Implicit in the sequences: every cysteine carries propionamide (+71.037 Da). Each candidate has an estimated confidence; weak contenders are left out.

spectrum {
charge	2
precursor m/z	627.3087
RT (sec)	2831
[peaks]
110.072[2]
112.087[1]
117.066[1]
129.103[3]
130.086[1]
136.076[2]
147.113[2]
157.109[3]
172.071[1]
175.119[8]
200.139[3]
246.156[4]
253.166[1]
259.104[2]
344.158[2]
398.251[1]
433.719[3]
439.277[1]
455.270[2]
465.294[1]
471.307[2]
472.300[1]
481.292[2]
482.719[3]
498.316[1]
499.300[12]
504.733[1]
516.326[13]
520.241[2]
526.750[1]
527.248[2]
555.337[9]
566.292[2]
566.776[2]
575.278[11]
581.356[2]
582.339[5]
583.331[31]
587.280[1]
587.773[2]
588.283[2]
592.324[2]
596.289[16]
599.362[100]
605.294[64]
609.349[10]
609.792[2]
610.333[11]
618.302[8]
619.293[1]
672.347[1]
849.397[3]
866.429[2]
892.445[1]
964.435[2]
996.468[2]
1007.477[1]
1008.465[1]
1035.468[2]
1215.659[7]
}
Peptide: no peptide assigned

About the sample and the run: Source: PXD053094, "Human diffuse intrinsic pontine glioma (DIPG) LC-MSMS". The biological source of the sample is Homo sapiens. Conditions of this sample: material: anti-Flag immunoprecipitate from whole-cell lysate; extract: Flag affinity pull-down, SDS-PAGE gel bands. Digestion protease: trypsin. The spectra come from Q Exactive HF, and fragmentation was by HCD.